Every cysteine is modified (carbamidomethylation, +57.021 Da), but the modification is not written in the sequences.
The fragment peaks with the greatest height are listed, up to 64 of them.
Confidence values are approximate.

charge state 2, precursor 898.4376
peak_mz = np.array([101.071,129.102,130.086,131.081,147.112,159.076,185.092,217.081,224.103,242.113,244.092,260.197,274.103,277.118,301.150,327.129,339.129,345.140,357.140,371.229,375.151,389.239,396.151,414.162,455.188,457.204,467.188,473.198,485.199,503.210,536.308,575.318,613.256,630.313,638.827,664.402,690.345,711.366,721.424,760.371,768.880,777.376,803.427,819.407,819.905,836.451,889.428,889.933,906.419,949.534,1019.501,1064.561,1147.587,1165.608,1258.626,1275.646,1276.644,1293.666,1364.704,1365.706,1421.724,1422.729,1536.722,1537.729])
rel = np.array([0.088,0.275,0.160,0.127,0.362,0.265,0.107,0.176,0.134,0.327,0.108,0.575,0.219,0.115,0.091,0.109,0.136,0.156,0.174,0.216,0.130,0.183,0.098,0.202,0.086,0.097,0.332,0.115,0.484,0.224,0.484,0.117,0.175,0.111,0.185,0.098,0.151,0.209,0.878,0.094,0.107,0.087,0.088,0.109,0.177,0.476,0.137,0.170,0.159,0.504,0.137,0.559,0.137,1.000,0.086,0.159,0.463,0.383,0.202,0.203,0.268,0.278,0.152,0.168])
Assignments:
147.112	y1 +K
260.197	y2 +L
389.239	y3 +E
536.308	y4 +F
664.402	y5 +K
721.424	y6 +G
836.451	y7 +D
949.534	y8 +L
1064.561	y9 +D
1165.608	y10 +T
1293.666	y11 +Q
1364.704	y12 +A
1421.724	y13 +G
711.366	y13 2+
768.880	y14 2+ +D
819.407	y15 2+ +T
159.076	b2 +GT
375.151	b4 +TD
503.210	b6 +GA
129.102	y1-H2O
130.086	y1-NH3
371.229	y3-H2O
1275.646	y11-H2O
1276.644	y11-NH3
638.827	y11-NH3 2+
760.371	y14-NH3 2+
242.113	b3-H2O
357.140	b4-H2O
414.162	b5-H2O
485.199	b6-H2O
613.256	b7-H2O
131.081	a2
889.428	precursor-H2O 2+
889.933	precursor-NH3 2+
217.081	TD internal
244.092	DGA internal
274.103	TDG internal
277.118	FE internal
301.150	AQT internal
327.129	QTD-H2O internal
345.140	QTD internal
101.071	immonium Q
819.905	y15 2+ isotope
1365.706	y12 isotope
1422.729	y13 isotope
Proposed peptide: GTTDGAQTDLDGKFELK [0.99]
Modifications: none | Molecular formula: C76H122N20O30 | Precursor mass error: -1.6 ppm | Share of listed intensity explained: 83% | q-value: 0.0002 | Observed mass: 1794.861 Da

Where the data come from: Sample organism: Prevotella intermedia ATCC 25611 = DSM 20706. Recorded for this sample: strain: ATCC 25611. For digestion, trypsin was used. The mass spectrometer was Orbitrap Fusion Lumos.